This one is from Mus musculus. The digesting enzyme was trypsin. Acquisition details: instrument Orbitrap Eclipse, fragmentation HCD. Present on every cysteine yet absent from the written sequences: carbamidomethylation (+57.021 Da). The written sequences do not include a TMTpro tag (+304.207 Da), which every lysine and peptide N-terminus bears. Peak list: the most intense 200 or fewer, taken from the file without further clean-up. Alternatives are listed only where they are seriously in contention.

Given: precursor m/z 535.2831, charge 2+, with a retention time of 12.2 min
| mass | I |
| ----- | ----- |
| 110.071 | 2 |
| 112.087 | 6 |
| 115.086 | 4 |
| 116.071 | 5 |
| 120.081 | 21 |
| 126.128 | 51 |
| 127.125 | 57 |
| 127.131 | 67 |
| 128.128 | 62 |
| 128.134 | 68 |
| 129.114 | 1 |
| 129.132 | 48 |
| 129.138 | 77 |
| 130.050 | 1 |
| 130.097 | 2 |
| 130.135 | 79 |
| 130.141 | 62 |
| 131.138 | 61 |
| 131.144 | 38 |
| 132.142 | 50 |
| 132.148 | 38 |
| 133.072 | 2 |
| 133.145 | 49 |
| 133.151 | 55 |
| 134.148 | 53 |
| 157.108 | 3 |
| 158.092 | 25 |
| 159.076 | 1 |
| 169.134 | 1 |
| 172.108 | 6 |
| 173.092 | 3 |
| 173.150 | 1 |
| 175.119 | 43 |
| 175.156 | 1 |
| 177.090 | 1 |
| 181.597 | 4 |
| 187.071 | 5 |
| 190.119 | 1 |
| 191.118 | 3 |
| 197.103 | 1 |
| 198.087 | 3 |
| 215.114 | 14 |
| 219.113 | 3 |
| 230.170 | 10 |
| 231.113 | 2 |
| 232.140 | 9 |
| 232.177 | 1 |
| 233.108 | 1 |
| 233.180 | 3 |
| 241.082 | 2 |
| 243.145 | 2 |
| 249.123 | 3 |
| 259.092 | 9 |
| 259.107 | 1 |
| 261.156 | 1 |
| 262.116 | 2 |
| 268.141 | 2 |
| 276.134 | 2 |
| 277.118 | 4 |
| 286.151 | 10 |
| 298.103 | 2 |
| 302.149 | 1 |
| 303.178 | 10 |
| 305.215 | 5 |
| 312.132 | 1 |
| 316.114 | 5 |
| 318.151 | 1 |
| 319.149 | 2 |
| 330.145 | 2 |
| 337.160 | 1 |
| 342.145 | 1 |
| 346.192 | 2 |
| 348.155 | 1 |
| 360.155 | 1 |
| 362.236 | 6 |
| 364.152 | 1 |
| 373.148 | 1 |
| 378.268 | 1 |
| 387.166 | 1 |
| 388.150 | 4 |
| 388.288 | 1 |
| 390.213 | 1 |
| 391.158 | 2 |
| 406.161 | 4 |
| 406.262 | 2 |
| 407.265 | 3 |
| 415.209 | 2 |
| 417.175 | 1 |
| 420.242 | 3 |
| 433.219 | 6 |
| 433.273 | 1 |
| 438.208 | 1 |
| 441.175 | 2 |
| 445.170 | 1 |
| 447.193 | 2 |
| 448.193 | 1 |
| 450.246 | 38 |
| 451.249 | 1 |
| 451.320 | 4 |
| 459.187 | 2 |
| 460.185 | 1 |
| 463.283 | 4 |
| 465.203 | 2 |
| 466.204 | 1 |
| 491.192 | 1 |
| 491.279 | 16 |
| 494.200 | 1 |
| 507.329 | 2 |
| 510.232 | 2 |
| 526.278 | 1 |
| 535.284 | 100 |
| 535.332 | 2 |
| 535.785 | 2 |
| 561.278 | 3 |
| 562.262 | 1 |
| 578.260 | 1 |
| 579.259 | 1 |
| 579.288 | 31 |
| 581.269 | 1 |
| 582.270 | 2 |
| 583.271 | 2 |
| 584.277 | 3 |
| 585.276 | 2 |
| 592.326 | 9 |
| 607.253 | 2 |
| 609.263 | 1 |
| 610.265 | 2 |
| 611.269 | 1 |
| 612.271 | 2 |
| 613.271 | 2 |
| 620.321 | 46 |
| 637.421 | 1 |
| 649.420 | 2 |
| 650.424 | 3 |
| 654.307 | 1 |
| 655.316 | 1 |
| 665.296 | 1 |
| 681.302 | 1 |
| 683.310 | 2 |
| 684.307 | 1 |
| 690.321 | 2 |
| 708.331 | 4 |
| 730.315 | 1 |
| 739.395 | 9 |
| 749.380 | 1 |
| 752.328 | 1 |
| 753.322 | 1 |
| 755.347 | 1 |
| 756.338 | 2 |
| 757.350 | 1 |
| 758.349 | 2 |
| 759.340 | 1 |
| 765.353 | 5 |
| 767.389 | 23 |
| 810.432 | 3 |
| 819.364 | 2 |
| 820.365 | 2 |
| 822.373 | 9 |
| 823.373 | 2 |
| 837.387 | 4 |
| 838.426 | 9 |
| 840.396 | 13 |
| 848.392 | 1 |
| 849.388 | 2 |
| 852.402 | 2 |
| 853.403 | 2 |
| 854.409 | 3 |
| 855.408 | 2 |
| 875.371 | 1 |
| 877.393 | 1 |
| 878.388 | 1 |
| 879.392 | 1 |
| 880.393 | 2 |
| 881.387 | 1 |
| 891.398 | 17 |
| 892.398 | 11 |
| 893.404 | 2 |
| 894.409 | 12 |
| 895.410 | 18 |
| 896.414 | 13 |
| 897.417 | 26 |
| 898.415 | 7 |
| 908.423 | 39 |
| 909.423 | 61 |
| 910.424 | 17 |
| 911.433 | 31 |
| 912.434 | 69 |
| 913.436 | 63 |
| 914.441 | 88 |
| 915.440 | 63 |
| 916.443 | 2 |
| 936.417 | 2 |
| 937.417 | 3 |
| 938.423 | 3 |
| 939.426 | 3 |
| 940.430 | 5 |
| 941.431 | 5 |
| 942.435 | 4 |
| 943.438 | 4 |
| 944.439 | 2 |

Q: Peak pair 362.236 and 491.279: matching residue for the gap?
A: The spacing comes out at 129.043. That corresponds to glutamate (E), residue mass 129.043.

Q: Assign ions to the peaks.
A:
175.119	y1 +R
232.140	y2 +G
303.178	y3 +A
450.246	y4 +F
579.288	y5 +E
708.331	y6 +E
362.236	b1 +G
491.279	b2 +E
620.321	b3 +E
767.389	b4 +F
838.426	b5 +A
157.108	y1-H2O
158.092	y1-NH3
215.114	y2-NH3
286.151	y3-NH3
433.219	y4-NH3
561.278	y5-H2O
562.262	y5-NH3
690.321	y6-H2O
749.380	b4-H2O
463.283	a2
592.326	a3
739.395	a4
810.432	a5
526.278	p-H2O²⁺
535.284	p²⁺
276.134	internal FAG
330.145	internal EFA-H2O
348.155	internal EFA
388.150	internal EEF-H2O
406.161	internal EEF
112.087	immonium R-NH3
120.081	immonium F
129.114	immonium R
305.215	intact tag
126.128	reporter ion
127.125	reporter ion
127.131	reporter ion
128.128	reporter ion
128.134	reporter ion
129.132	reporter ion
129.138	reporter ion
130.135	reporter ion
130.141	reporter ion
131.138	reporter ion
131.144	reporter ion
132.142	reporter ion
132.148	reporter ion
133.145	reporter ion
133.151	reporter ion
134.148	reporter ion
451.249	y4+i
535.785	p²⁺+i

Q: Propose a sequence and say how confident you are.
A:
1. GEEFAGR [secure, 99%]